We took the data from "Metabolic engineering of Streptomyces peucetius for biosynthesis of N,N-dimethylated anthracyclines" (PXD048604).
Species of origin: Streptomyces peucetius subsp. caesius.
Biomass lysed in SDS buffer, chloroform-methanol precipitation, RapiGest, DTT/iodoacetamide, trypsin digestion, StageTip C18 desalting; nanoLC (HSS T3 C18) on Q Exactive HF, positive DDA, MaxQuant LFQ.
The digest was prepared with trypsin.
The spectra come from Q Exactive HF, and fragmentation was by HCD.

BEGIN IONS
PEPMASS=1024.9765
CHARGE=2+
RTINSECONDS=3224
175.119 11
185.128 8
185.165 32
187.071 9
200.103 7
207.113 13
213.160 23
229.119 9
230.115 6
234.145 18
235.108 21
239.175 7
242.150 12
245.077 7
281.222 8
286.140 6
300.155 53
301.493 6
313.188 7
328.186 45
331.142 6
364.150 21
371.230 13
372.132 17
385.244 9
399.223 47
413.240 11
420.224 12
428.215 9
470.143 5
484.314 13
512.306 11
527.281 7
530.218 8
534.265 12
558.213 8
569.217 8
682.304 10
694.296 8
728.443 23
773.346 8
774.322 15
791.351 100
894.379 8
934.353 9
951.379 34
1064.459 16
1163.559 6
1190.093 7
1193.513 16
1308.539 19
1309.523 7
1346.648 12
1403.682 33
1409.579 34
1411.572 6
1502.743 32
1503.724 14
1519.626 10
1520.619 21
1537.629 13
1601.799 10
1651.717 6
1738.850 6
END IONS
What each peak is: 185.128 int(AL), 185.165 a2+, 187.071 int(DA), 213.160 b2+, 229.119 int(LD), 230.115 int(QT), 234.145 y2+, 242.150 int(LQ), 245.077 int(DE), 300.155 int(LDA), 313.188 int(ALQ), 328.186 b3+, 371.230 a4+, 372.132 int(PC[+57.0215]N), 399.223 b4+, 413.240 int(LDAL), 420.224 y3+, 428.215 int(DALQ), 484.314 a5+, 512.306 b5+, 534.265 y4+, 558.213 int(PC[+57.0215]NW), 694.296 y5+, 773.346 y6-H2O+, 774.322 y6-NH3+, 791.351 y6+, 934.353 y7-NH3+, 951.379 y7+, 1064.459 y8+, 1193.513 y9+, 1308.539 y10+, 1409.579 y11+, 1519.626 y12-H2O+, 1520.619 y12-NH3+, 1537.629 y12+
Candidate: VLDALQTDELC[+57.0215]PC[+57.0215]NWSK - 99%
Modified residues: carbamidomethylation on C11 and carbamidomethylation on C13
Molecular formula: C87H137N23O30S2
Calculated mass: 2047.9343 Da
Matched intensity: 68%
Bond coverage: 14 of 16
Protein match: Peroxiredoxin (OGH68_23575, A0ABY6IAX7)
Protein positions: 154-170
Order taken from the database: V1-L2, S16-K17
Looks chimeric with: YAEMAQVQADAGVHVVGPSGMMDGQIGVVR/3 at m/z 1024.83, with 175.119 y1+, 235.108 b2+, 364.150 b3+, 728.443 y7+, 1346.648 y13+, 1403.682 y14+, 1502.743 y15+